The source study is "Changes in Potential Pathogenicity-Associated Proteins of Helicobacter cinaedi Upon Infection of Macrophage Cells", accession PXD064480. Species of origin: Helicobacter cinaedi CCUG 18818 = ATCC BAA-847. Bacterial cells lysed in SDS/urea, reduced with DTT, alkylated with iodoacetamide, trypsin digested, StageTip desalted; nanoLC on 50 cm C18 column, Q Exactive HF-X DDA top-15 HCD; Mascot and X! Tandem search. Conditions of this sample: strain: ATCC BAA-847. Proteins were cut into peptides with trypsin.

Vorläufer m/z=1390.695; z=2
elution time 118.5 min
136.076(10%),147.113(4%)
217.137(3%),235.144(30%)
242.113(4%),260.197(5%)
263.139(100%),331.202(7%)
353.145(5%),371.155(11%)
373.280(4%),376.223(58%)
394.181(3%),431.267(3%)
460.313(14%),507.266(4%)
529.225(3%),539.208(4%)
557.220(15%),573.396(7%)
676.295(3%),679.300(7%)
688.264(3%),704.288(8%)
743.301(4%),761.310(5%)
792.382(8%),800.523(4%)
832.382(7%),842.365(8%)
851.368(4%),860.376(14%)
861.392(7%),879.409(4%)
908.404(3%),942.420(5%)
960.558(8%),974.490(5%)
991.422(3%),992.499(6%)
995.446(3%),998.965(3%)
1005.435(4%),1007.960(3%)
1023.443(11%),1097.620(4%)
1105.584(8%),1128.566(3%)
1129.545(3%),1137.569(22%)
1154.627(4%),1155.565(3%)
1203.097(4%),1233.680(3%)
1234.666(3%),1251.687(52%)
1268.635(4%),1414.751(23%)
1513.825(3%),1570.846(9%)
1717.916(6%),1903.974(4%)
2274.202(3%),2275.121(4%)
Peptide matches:
1) YVIMPGSEGEFGVYPGHC[+57.0215]NILSLLK - 99%
Modified residues: carbamidomethylation on C18
Chemical formula: C127H194N30O36S2
Organism: Helicobacter cinaedi
Measured neutral mass: 2779.375 Da
What each peak is:
136.076(10%) <imm. Y>,147.113(4%) <y1+>
217.137(3%) <n/a>,235.144(30%) <a2+>
242.113(4%) <internal PGS>,260.197(5%) <y2+>
263.139(100%) <b2+>,331.202(7%) <n/a>
353.145(5%) <n/a>,371.155(11%) <internal PGSE>
373.280(4%) <y3+>,376.223(58%) <b3+>
394.181(3%) <n/a>,431.267(3%) <n/a>
460.313(14%) <y4+>,507.266(4%) <b4+>
529.225(3%) <n/a>,539.208(4%) <n/a>
557.220(15%) <internal PGSEGE>,573.396(7%) <y5+>
676.295(3%) <n/a>,679.300(7%) <internal PGHC[+57.0215]NI>
688.264(3%) <n/a>,704.288(8%) <n/a>
743.301(4%) <n/a>,761.310(5%) <n/a>
792.382(8%) <n/a>,800.523(4%) <y7+>
832.382(7%) <n/a>,842.365(8%) <n/a>
851.368(4%) <n/a>,860.376(14%) <n/a>
861.392(7%) <n/a>,879.409(4%) <n/a>
908.404(3%) <n/a>,942.420(5%) <n/a>
960.558(8%) <y8+>,974.490(5%) <n/a>
991.422(3%) <n/a>,992.499(6%) <n/a>
995.446(3%) <n/a>,998.965(3%) <n/a>
1005.435(4%) <n/a>,1007.960(3%) <n/a>
1023.443(11%) <n/a>,1097.620(4%) <y9+>
1105.584(8%) <n/a>,1128.566(3%) <y21-H2O++>
1129.545(3%) <n/a>,1137.569(22%) <y21++>
1154.627(4%) <y10+>,1155.565(3%) <n/a>
1203.097(4%) <n/a>,1233.680(3%) <y11-H2O+>
1234.666(3%) <y11-NH3+>,1251.687(52%) <y11+>
1268.635(4%) <n/a>,1414.751(23%) <y12+>
1513.825(3%) <y13+>,1570.846(9%) <y14+>
1717.916(6%) <y15+>,1903.974(4%) <y17+>
2274.202(3%) <n/a>,2275.121(4%) <n/a>